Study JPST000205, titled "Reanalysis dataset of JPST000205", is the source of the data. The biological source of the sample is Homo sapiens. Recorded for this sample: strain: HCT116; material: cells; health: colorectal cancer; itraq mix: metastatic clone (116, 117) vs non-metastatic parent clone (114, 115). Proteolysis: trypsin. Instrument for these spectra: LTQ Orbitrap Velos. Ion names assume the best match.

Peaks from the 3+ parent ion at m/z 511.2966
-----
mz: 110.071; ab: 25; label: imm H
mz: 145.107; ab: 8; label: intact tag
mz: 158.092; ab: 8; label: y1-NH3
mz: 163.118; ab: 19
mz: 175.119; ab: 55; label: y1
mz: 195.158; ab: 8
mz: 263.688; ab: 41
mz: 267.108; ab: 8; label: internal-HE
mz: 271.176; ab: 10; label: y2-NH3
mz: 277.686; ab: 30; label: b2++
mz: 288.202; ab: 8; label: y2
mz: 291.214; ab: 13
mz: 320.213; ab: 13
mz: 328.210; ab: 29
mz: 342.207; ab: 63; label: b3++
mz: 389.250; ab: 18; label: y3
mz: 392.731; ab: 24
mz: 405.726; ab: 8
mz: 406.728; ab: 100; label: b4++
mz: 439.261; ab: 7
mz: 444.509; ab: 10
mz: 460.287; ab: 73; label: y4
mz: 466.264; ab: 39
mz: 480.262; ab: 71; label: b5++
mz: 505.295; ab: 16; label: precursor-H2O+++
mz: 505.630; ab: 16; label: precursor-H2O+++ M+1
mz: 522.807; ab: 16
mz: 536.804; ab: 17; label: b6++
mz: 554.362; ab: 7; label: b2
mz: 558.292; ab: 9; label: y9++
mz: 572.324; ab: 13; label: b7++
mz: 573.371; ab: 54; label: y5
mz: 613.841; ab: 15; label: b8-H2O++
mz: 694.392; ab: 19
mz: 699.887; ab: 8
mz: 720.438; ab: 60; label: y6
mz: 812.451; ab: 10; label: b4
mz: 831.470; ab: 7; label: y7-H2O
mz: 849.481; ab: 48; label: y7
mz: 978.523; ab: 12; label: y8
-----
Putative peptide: (itraq4)-K(itraq4)HEEFIATIR
How sure: near certain, 99%
PTMs: an iTRAQ 4-plex tag on the N-terminus and an iTRAQ 4-plex tag on K1; Molecular formula: C64[13C]6H114N18[15N]2O18; Precursor mass error: -5.4 ppm; Protein: Zinc finger C2HC domain-containing protein 1A (ZC2HC1A, Q96GY0); Residues: 83-92; Species: Homo sapiens; Neutral mass: 1530.868 Da; Stretches of unproven order: none